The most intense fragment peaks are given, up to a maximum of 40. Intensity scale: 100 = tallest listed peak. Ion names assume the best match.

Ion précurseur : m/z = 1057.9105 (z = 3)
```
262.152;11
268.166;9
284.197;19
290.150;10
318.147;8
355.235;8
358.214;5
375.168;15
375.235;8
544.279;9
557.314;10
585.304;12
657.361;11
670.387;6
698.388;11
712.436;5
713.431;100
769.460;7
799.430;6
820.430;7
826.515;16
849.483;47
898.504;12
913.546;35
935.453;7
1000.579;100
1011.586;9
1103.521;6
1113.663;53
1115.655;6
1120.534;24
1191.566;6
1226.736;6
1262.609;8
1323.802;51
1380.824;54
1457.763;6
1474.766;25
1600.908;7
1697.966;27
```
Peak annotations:
1000.579: y9
713.431: y6
1380.824: y13
1113.663: y10
1323.802: y12
849.483: y16++
913.546: y8
1697.966: y16
1474.766: b13
284.197: b3
826.515: y7
375.168: int PGYG
585.304: int PGYGPI
898.504: b8
657.361: int PLFE(+57.02)L
262.152: y2
1011.586: b9
268.166: int GPI
544.279: int PLFE(+57.02)
318.147: int PGY
375.235: y3
355.235: b4
1600.908: y15
820.430: int PLFE(+57.02)LY
1226.736: y11
712.436: b7
358.214: int PLF
Sequence: LVAAPLFE(+57.02)LYDNAPGYGPIISSLPQLLSR (confidence 70%)

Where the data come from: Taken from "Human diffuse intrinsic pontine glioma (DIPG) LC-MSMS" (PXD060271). Species sampled: Homo sapiens. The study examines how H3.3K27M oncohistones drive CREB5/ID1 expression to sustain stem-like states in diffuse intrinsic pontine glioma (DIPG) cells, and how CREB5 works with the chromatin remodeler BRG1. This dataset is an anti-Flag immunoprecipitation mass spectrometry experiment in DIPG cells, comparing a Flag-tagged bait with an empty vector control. enzyme=trypsin. The instrument was Q Exactive HF, and the fragmentation method was HCD.